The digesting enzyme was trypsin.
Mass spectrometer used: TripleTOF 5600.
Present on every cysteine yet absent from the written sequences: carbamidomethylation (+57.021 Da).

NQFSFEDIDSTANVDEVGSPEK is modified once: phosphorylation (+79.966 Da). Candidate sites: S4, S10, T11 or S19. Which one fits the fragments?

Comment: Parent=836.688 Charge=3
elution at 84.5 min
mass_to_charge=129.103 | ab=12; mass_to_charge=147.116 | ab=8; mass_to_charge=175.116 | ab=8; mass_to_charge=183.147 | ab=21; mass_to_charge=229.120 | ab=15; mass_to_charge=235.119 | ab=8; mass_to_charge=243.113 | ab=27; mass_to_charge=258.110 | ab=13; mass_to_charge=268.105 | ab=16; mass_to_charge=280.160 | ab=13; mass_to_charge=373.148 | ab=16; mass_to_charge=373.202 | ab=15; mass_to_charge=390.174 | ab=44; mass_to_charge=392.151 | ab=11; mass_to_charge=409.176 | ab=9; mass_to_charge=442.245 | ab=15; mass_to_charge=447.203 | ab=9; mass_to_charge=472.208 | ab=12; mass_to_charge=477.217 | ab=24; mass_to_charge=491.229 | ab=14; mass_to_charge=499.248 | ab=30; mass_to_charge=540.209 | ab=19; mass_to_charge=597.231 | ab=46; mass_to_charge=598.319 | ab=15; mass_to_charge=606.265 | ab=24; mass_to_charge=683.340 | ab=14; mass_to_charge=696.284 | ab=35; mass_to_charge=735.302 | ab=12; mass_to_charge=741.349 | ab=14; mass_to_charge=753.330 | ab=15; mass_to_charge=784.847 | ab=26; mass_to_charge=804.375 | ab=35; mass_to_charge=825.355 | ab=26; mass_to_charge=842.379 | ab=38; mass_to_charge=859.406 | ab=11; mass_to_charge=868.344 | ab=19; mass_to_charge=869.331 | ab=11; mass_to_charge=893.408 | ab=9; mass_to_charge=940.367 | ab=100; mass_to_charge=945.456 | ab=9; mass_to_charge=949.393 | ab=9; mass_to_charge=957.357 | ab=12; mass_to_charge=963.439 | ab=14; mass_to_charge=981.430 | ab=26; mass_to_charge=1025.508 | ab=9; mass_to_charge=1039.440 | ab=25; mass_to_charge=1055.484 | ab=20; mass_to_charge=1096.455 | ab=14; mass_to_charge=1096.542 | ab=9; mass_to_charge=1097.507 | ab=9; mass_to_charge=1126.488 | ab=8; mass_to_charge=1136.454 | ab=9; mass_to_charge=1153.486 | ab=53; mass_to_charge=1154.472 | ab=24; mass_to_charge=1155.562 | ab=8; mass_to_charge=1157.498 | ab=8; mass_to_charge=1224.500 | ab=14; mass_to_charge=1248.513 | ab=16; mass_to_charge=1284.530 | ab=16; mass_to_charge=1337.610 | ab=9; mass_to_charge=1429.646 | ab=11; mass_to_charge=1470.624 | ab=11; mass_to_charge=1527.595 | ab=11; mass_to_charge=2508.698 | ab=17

Site assignment: S19 (NQFSFEDIDSTANVDEVGS[Phospho]PEK). The fragment evidence, y5 at 597.231, y8 at 940.367 and y10 at 1153.486, agrees with S19 but not with T11. A modification at S19 accounts for y5 at 597.231, y8 at 940.367 and y10 at 1153.486, whereas one at S10 does not. There is a fit between y5 at 597.231, y8 at 940.367 and y10 at 1153.486 and S19, and none between y5 at 597.231, y8 at 940.367 and y10 at 1153.486 and S4.

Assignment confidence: 0.99
Fragment assignments: y1-H2O at 129.103, y1 at 147.116, int(DI) at 229.120, b2 at 243.113, b3-NH3 at 373.148, y3 at 373.202, b3 at 390.174, b4 at 477.217, y5-H3PO4 at 499.248, y4 at 540.209, y5 at 597.231, y6-H3PO4 at 598.319, b5-H2O at 606.265, y6 at 696.284, b6-H2O at 735.302, b6 at 753.330, y7 at 825.355, y8-H3PO4 at 842.379, b7 at 868.344, y8 at 940.367, b8-H2O at 963.439, b8 at 981.430, y9 at 1039.440, y10-H3PO4 at 1055.484, b9 at 1096.455, y10-NH3 at 1136.454, y10 at 1153.486, y11 at 1224.500, b11 at 1284.530, y14-H3PO4 at 1429.646, y14 at 1527.595